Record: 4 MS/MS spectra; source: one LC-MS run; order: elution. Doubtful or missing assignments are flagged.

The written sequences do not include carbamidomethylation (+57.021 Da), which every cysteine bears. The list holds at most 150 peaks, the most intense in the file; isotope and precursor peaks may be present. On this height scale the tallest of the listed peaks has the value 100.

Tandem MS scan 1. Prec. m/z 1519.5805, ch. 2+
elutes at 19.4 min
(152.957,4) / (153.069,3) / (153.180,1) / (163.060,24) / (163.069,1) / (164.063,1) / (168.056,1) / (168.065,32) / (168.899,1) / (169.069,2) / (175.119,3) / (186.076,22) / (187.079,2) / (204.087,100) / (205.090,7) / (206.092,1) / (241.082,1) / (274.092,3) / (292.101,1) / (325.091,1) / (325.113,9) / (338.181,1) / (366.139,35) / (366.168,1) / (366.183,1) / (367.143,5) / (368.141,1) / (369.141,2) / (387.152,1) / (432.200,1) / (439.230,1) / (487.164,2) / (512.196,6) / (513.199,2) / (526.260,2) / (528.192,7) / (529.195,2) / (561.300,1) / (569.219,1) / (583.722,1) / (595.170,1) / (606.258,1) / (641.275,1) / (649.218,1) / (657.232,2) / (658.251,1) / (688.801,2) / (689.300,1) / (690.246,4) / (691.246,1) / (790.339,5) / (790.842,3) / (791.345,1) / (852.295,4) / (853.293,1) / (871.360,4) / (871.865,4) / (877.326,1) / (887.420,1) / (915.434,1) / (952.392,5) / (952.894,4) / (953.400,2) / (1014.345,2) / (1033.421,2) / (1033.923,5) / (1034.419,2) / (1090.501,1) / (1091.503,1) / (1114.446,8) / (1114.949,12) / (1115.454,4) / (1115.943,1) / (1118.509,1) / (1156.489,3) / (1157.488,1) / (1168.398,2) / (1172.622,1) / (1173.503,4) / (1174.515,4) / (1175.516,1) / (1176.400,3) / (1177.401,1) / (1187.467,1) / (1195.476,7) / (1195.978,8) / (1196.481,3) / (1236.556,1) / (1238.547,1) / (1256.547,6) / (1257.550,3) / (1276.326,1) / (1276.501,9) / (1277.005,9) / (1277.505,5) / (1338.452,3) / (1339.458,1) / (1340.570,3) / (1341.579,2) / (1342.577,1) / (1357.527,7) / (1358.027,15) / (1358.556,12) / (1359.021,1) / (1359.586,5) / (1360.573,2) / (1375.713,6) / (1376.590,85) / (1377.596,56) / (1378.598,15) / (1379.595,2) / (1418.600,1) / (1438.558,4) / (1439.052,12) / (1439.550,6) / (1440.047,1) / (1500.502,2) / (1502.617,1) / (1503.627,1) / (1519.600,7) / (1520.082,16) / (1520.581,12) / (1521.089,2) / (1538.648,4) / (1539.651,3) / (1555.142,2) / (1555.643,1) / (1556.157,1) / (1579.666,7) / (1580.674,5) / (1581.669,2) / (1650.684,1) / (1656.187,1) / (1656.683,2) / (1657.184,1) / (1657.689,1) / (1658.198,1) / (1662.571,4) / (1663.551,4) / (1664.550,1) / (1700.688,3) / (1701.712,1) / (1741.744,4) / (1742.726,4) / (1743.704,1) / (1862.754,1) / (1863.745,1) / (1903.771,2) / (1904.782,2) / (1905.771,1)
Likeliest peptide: EEQFNSTYR carrying about 1865 Da of N-glycan of unsettled composition
Confidence: 90%
Not ruled out: nothing close
Assignments: 168.065 = HexNAc-2H2O, 169.069 = HexNAc-2H2O 13C, 175.119 = y1, 186.076 = HexNAc-H2O, 187.079 = HexNAc-H2O 13C, 204.087 = HexNAc, 205.090 = HexNAc 13C, 206.092 = HexNAc 13C2, 338.181 = y2, 366.139 = HexHexNAc, 367.143 = HexHexNAc 13C, 369.141 = b3-H2O, 526.260 = y4, 528.192 = Hex2HexNAc, 529.195 = Hex2HexNAc 13C, 688.801 = Y1 2+, 689.300 = Y1 2+ 13C, 790.339 = Y2 2+, 790.842 = Y2 2+ 13C, 791.345 = Y2 2+ 13C2, 871.360 = Y3 2+, 871.865 = Y3 2+ 13C, 952.392 = Y4 2+, 952.894 = Y4 2+ 13C, 953.400 = Y4 2+ 13C2, 1033.421 = Y5 2+, 1033.923 = Y5 2+ 13C, 1034.419 = Y5 2+ 13C2, 1173.503 = Y0, 1174.515 = Y0 13C, 1175.516 = Y0 13C2, 1376.590 = Y1, 1377.596 = Y1 13C, 1378.598 = Y1 13C2, 1379.595 = Y1 13C3, 1579.666 = Y2, 1580.674 = Y2 13C, 1581.669 = Y2 13C2, 1741.744 = Y3, 1903.771 = Y4, 1904.782 = Y4 13C, 1905.771 = Y4 13C2

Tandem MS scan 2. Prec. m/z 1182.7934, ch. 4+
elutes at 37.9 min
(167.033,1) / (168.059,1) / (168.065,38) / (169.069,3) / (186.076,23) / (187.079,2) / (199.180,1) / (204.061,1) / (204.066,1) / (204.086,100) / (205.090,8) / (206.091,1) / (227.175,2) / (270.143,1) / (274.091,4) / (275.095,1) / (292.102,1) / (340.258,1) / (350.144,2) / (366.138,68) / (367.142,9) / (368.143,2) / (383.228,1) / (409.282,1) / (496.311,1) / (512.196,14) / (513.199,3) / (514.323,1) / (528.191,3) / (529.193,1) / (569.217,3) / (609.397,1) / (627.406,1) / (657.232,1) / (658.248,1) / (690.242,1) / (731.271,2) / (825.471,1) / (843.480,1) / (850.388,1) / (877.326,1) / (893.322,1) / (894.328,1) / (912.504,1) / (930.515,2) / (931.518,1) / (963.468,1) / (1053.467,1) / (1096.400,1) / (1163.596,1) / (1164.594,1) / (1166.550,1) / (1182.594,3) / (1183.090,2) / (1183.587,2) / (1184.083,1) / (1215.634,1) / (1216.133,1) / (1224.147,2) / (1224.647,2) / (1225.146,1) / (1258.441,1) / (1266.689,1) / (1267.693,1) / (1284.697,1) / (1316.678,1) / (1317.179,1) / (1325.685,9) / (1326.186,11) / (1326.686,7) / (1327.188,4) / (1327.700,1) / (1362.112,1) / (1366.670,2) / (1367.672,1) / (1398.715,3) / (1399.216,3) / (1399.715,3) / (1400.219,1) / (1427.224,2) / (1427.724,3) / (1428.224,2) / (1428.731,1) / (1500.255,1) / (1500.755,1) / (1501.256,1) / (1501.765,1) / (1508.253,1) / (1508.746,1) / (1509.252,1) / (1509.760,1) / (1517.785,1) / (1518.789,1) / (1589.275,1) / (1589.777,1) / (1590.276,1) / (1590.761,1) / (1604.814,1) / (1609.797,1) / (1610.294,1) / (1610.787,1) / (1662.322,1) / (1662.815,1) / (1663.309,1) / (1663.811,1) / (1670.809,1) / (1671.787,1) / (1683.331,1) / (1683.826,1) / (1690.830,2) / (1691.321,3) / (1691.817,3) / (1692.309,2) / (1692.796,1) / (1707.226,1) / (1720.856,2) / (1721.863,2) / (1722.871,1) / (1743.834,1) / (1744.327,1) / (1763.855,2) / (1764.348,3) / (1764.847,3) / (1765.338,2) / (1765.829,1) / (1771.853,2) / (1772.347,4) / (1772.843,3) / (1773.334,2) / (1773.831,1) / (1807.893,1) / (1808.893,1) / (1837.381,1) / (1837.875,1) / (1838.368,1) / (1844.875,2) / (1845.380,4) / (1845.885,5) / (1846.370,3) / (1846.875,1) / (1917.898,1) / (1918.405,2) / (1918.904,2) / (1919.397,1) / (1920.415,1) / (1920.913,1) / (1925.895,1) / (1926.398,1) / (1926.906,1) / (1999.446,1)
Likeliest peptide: none found

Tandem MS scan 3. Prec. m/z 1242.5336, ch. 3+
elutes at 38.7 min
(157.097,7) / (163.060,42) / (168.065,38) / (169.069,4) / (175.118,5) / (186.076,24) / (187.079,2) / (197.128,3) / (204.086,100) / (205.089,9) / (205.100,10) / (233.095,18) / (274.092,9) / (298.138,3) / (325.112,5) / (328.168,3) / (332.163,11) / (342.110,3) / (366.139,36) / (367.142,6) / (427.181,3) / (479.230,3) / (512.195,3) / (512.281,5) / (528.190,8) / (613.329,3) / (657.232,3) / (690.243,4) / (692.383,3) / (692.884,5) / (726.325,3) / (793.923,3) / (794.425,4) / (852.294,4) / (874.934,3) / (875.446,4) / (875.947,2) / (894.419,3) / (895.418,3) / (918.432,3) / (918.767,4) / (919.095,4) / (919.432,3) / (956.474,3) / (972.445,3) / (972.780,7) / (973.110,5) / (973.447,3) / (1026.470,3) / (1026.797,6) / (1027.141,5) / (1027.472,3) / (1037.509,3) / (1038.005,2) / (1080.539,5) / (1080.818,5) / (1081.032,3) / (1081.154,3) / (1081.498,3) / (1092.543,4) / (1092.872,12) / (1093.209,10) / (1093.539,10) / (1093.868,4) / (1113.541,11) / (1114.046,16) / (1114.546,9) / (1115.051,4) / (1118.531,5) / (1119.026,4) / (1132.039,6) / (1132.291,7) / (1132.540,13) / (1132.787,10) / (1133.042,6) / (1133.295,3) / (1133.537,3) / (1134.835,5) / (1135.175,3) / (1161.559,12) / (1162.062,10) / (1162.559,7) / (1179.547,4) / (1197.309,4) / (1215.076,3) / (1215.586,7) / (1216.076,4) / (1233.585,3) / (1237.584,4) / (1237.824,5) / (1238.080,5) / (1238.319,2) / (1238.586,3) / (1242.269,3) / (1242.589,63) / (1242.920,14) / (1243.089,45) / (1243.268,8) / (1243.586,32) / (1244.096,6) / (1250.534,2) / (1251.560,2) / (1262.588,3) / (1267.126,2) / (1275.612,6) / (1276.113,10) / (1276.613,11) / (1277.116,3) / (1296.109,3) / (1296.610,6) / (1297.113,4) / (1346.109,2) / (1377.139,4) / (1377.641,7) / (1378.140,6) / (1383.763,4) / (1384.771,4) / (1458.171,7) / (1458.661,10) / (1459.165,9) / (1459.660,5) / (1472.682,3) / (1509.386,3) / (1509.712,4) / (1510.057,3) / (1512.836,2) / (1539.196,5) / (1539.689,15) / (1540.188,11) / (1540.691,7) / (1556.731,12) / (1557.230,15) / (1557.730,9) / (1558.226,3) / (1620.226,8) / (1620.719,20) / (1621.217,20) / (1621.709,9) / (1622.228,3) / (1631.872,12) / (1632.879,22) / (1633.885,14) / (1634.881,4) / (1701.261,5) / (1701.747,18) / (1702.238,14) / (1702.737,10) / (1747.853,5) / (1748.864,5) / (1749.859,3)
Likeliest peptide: no reliable match

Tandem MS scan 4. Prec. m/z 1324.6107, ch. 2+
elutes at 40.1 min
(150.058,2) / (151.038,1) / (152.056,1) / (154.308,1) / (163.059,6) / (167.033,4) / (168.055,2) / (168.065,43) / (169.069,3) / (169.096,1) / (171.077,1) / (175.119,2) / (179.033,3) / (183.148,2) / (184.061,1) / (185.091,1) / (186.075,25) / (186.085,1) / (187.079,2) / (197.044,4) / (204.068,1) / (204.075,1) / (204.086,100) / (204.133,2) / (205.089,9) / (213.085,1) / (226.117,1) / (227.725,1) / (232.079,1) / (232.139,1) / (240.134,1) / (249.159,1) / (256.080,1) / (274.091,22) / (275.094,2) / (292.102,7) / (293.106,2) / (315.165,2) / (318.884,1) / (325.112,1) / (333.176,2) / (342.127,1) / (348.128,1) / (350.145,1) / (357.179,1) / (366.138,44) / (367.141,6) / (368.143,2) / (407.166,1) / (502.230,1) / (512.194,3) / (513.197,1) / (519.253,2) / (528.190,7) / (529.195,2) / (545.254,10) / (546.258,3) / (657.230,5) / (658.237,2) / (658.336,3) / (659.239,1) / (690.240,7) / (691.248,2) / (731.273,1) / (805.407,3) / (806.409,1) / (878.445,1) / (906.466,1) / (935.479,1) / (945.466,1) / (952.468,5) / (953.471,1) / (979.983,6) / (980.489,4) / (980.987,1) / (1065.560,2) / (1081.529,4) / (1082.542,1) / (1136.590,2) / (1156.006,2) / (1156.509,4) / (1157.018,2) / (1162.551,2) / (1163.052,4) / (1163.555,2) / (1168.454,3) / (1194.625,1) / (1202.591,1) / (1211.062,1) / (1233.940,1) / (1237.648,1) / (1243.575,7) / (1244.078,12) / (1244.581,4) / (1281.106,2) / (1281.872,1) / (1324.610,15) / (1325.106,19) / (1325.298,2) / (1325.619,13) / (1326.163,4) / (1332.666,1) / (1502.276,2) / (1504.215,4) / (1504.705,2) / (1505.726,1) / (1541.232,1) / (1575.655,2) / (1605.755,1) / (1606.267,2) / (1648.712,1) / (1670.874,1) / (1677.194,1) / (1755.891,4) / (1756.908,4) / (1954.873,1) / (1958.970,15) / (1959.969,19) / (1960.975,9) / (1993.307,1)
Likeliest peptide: YLGNATAIFFLPDEGK plus an N-glycan near 892 Da; its composition is open
Confidence: 90%
Not ruled out: nothing close
Assignments: 168.065 = HexNAc-2H2O, 169.069 = HexNAc-2H2O 13C, 185.091 = internal-PD-CO, 186.075 = HexNAc-H2O, 186.085 = internal-NA, 187.079 = HexNAc-H2O 13C, 204.086 = HexNAc, 204.133 = y2, 205.089 = HexNAc 13C, 213.085 = internal-PD, 249.159 = a2, 315.165 = y3-H2O, 333.176 = y3, 342.127 = internal-PDE, 366.138 = HexHexNAc, 367.141 = HexHexNAc 13C, 368.143 = HexHexNAc 13C2, 502.230 = b5-NH3, 519.253 = b5, 528.190 = Hex2HexNAc, 529.195 = Hex2HexNAc 13C, 545.254 = y5, 546.258 = y5 13C, 658.336 = y6, 805.407 = y7, 806.409 = y7 13C, 878.445 = Y0 2+, 952.468 = y8, 953.471 = y8 13C, 979.983 = Y1 2+, 980.489 = Y1 2+ 13C, 980.987 = Y1 2+ 13C2, 1065.560 = y9, 1081.529 = b10-NH3, 1082.542 = b10-NH3 13C, 1136.590 = y10, 1162.551 = Y3 2+, 1163.052 = Y3 2+ 13C, 1163.555 = Y3 2+ 13C2, 1194.625 = b11-NH3, 1237.648 = y11, 1243.575 = Y4 2+, 1244.078 = Y4 2+ 13C, 1244.581 = Y4 2+ 13C2, 1324.610 = parent 2+, 1325.106 = parent 2+ 13C, 1755.891 = Y0, 1756.908 = Y0 13C, 1958.970 = Y1, 1959.969 = Y1 13C, 1960.975 = Y1 13C2

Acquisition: Tissue samples come in paired C and N pieces from nine donors (G2–G10), possibly cancer and adjacent normal tissue. Plasma and RB samples were processed in triplicate with additional pretreatment variants (SMSC, RPR). Digestion: trypsin. Which fragmentation method? HCD.